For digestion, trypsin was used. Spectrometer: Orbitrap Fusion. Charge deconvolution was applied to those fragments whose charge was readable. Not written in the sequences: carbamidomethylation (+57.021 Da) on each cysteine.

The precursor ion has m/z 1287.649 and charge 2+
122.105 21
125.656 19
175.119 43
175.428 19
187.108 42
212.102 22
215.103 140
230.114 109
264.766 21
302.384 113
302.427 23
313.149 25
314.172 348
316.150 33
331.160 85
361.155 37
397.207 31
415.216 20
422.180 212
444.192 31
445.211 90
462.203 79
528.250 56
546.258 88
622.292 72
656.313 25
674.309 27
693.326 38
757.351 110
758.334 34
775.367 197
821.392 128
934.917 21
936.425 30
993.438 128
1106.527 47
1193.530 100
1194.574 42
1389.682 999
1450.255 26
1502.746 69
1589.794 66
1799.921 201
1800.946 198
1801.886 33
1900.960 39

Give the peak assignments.
- 175.119: y1
- 187.108: a2
- 212.102: int. TQ-H2O
- 215.103: b2
- 230.114: int. TQ
- 313.149: int. TQT-H2O
- 314.172: b3
- 331.160: int. TQT
- 361.155: int. MTQ
- 422.180: y3
- 445.211: b4
- 462.203: int. MTQT
- 528.250: b5-H2O
- 546.258: b5
- 622.292: y5
- 656.313: b6-H2O
- 674.309: b6
- 693.326: y6
- 757.351: b7-H2O
- 758.334: b7-NH3
- 775.367: b7
- 821.392: y7
- 936.425: y8
- 993.438: y9
- 1106.527: y10
- 1389.682: y13
- 1502.746: y14
- 1589.794: y15
- 1799.921: y17
- 1900.960: y18

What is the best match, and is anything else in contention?
DVVMTQTPLSLPVSLGDQASISCR
ID confidence: 99%

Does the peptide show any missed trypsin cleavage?
None present.

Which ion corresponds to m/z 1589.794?
The peak at m/z 1589.794 belongs to y15, i.e. the last 15 residues (SLPVSLGDQASISCR), charge 1+.

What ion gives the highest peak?
Ion: y13. m/z: 1389.682. Corresponds to the last 13 residues (PVSLGDQASISCR), charge 1+.

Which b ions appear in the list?
b2, b3, b4, b5, b6 and b7.